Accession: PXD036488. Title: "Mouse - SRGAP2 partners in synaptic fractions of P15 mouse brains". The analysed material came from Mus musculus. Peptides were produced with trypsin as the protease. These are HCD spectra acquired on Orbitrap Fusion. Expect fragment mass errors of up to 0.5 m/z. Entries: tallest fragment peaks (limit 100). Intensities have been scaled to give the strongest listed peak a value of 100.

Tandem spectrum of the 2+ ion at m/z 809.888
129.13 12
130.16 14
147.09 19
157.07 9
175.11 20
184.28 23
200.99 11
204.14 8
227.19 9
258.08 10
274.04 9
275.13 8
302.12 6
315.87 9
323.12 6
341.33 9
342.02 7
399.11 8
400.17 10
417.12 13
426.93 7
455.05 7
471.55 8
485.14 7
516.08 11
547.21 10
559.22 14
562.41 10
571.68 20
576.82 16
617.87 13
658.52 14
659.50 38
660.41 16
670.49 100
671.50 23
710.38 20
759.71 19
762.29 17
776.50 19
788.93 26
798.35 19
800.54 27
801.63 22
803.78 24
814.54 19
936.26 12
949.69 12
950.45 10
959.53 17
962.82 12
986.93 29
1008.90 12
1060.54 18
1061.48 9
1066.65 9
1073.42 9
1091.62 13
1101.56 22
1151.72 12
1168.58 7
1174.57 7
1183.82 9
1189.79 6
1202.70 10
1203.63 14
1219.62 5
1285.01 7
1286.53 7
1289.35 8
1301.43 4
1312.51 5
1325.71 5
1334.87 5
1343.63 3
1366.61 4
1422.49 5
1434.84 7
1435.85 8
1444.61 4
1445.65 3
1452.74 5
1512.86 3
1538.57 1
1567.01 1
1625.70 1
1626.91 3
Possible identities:
  AAMRETWLNENQR, probability 90%
PTMs: none | Calculated mass: 1617.7682 Da | Intensity explained: 12% | Cleavages seen: 5 of 12 | Protein: Spectrin beta chain, erythrocytic (Sptb, P15508) | Residues whose order the peaks leave open: A1-M3, T6-E10, N11-Q12
Ions assigned: 157.07 [y1-18] | 175.11 [y1] | 274.04 [b3] | 400.17 [y3-17] | 559.22 [b5] | 959.53 [y7 or b8] | 1060.54 [y8] | 1061.48 [y8 isotope] | 1174.57 [a10] | 1189.79 [y9] | 1202.70 [b10] | 1444.61 [b12] | 1445.65 [b12 isotope]